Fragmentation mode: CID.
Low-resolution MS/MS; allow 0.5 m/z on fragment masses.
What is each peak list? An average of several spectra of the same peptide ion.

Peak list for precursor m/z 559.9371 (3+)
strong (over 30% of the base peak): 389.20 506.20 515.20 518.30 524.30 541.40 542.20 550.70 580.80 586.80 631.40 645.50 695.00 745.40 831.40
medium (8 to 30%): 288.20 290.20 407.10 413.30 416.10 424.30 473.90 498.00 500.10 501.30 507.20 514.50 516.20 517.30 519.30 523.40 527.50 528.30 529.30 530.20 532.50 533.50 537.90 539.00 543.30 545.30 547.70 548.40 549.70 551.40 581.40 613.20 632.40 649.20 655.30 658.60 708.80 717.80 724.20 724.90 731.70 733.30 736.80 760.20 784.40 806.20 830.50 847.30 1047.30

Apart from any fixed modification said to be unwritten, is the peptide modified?
No, there is none to report.

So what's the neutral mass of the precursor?
Using (m/z − 1.00728) × 3, the mass is 1676.789 Da.

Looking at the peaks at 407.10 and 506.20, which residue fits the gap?
That is a gap of 99.10, so it matches valine (V) (residue mass 99.07).

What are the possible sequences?
  DQYVPEVSELEVDR (99%)

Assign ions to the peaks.
290.20,y2
389.20,y3
518.30,y4
631.40,y5
760.20,y6
847.30,y7
424.30,y7++
473.90,y8++
586.80,y10++
717.80,y12++
407.10,b3
506.20,b4
831.40,b7
524.30,b9++
580.80,b10++
645.50,b11++
695.00,b12++
515.20,b9-H2O++
507.20,b4 isotope
519.30,y4 isotope
632.40,y5 isotope

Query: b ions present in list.
b3, b4, b7, b9, b10, b11 and b12.